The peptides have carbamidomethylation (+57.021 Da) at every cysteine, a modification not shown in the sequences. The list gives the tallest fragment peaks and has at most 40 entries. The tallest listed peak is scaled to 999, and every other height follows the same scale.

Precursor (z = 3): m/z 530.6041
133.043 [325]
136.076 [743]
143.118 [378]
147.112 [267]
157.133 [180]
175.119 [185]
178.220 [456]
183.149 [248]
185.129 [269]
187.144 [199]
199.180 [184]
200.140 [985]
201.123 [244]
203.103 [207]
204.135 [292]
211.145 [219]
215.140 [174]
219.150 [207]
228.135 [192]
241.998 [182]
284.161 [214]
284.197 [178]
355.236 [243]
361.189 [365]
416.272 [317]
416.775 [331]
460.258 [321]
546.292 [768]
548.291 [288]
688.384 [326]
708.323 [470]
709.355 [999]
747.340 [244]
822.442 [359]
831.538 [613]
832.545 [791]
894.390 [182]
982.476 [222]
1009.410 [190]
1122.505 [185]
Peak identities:
  147.112 y1
  204.135 y2
  548.291 y5
  708.323 y6
  894.390 y8
  1009.410 y9
  1122.505 y10
  284.197 b3
  355.236 b4
  143.118 a2
  133.043 imm(C(cam))
ID: GIIAILDDACMNVGK - 99%
Calculated mass: 1588.7953 Da | Mass error: -3.0 ppm | Matched intensity: 22% | Bonds covered: 9 of 14 | Observed mass: 1588.790 Da | Order not shown by the fragments: G1-I3, D8-A9, M11-V13

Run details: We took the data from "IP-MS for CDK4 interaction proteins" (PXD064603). Organism(s): Homo sapiens. Proteins were cut into peptides with trypsin. Setup: Orbitrap Fusion Lumos, HCD.